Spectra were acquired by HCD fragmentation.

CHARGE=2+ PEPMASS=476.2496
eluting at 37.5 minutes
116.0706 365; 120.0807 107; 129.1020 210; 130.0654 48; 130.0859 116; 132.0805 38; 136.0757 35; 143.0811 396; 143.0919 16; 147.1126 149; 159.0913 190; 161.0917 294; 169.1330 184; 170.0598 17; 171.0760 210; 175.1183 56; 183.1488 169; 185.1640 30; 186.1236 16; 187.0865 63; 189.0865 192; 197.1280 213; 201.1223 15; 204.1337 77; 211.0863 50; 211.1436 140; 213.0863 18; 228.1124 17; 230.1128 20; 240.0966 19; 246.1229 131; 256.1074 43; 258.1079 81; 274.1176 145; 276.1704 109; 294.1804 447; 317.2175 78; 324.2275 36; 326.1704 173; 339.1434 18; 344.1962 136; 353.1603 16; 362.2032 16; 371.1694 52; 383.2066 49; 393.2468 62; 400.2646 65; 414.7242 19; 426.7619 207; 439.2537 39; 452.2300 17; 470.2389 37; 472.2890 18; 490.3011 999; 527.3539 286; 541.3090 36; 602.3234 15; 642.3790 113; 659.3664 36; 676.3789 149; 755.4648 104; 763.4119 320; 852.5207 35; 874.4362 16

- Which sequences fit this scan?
  STSWPVFK 99%

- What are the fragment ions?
  147.1126 is y1 +K, 294.1804 is y2 +F, 393.2468 is y3 +V, 490.3011 is y4 +P, 676.3789 is y5 +W, 763.4119 is y6 +S, 189.0865 is b2 +ST, 129.1020 is y1-18, 130.0859 is y1-17, 276.1704 is y2-18, 472.2890 is y4-18, 171.0760 is b2-18, 258.1079 is b3-18, 161.0917 is a2, 169.1330 is int(PV-28), 197.1280 is int(PV), 246.1229 is int(SW-28), 256.1074 is int(SW-18), 274.1176 is int(SW), 344.1962 is int(PVF), 353.1603 is int(SWP-18), 371.1694 is int(SWP), 383.2066 is int(WPV), 470.2389 is int(SWPV), 120.0807 is Imm-F, 159.0913 is Imm-W

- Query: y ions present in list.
  y1, y2, y3, y4, y5 and y6.

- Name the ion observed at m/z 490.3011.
  What appears at m/z 490.3011 is y4, namely the last 4 residues (PVFK), charge 1+.

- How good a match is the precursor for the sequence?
  The calculated m/z comes out at 476.2504, for an error of -1.6 ppm.